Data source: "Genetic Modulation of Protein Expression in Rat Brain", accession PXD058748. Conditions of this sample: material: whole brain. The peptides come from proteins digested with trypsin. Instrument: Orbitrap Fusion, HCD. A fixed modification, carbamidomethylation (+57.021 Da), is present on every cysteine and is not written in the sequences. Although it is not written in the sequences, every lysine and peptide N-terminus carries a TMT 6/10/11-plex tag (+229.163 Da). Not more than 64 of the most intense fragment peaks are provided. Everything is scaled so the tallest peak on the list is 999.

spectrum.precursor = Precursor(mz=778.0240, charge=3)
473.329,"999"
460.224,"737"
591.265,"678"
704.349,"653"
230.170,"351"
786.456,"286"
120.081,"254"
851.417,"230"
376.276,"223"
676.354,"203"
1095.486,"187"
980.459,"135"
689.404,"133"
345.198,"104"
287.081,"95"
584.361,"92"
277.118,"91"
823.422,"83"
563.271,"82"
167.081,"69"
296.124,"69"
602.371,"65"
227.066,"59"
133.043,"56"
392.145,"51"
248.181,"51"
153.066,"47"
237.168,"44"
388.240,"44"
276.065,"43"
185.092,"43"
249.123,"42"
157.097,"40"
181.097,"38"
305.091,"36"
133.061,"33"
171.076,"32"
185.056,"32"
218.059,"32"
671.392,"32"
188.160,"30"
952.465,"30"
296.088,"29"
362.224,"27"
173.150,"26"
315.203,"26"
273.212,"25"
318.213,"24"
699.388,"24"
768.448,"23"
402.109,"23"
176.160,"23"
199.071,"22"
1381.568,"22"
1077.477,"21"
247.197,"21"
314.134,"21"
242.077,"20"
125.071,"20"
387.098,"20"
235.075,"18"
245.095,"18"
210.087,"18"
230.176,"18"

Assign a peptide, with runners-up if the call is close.
DDMIFEDCGSM(+15.99)PSEPK 99%

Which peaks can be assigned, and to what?
- imm F, 120.081
- imm C(cam), 133.043
- int. PS-CO, 157.097
- int. PS-H2O, 167.081
- int. PS, 185.092
- int. CG, 218.059
- whole tag, 230.170
- int. SM(+15.99), 235.075
- y2++, 237.168
- int. M(+15.99)P, 245.095
- int. FE-CO, 249.123
- int. DC, 276.065
- int. FE, 277.118
- int. CGS-H2O, 287.081
- int. PSE-H2O, 296.124
- int. CGS, 305.091
- int. PSE, 314.134
- b1, 345.198
- y1, 376.276
- int. FED, 392.145
- b2, 460.224
- y2, 473.329
- a3, 563.271
- y3-H2O, 584.361
- b3, 591.265
- y3, 602.371
- y4-H2O, 671.392
- a4, 676.354
- y4, 689.404
- b4, 704.349
- y5-H2O, 768.448
- y5, 786.456
- a5, 823.422
- b5, 851.417
- a6, 952.465
- b6, 980.459
- b7-H2O, 1077.477
- b7, 1095.486
- b10-H2O, 1381.568

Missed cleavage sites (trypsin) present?
No missed sites.

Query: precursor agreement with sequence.
Calculated m/z 778.0231 implies an error of +1.2 ppm.

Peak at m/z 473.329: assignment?
At m/z 473.329 the ion is y2, which denotes the last 2 residues (PK), charge 1+.

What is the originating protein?
Sodium/potassium-transporting ATPase subunit beta-1 (Atp1b1, P07340), residues 119 to 134.